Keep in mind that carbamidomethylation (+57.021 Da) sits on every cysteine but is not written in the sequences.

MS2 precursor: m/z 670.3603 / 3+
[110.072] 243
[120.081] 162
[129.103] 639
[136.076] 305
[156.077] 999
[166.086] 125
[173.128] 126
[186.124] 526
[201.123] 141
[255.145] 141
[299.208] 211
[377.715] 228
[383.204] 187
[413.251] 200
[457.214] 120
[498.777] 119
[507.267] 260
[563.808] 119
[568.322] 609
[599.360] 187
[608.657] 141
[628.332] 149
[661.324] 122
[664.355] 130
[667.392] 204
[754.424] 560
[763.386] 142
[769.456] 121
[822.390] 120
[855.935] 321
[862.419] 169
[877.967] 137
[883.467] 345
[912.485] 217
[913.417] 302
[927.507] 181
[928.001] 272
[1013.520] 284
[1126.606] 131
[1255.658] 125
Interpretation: GKLGKDAVEDLESVGKGAVH (99%)
Chemical formula: C86H145N25O30 | Share of listed intensity explained: 74% | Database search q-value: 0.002 | Source protein: Dermcidin (DCD, P81605) | Order taken from the database: G1-K2, G4-K5, A7-V8, E9-D10, G15-K16, G17-A18
Peak assignments: {"110.072": "imm(H)", "156.077": "y1", "186.124": "b2", "255.145": "y2", "299.208": "b3", "377.715": "y8^2", "383.204": "y4", "498.777": "y10^2", "507.267": "b10^2", "563.808": "b11^2", "568.322": "y6", "599.360": "b6", "608.657": "y18^3", "628.332": "b12^2", "664.355": "parent-H2O^3", "667.392": "y7", "754.424": "y8", "763.386": "y15^2", "769.456": "b8", "855.935": "y17^2", "877.967": "b18^2", "883.467": "y9", "912.485": "y18^2", "927.507": "b19^2", "928.001": "b19^2 M+1", "1013.520": "b10", "1126.606": "b11", "1255.658": "b12"}

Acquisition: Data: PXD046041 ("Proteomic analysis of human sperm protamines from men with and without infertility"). Sample source (organism): Homo sapiens. Sample details: material: sperm; extract: acid-extracted protamines, gel bands of protamine 1 and 2. For digestion, chymotrypsin was used. Recorded on Orbitrap Fusion Lumos.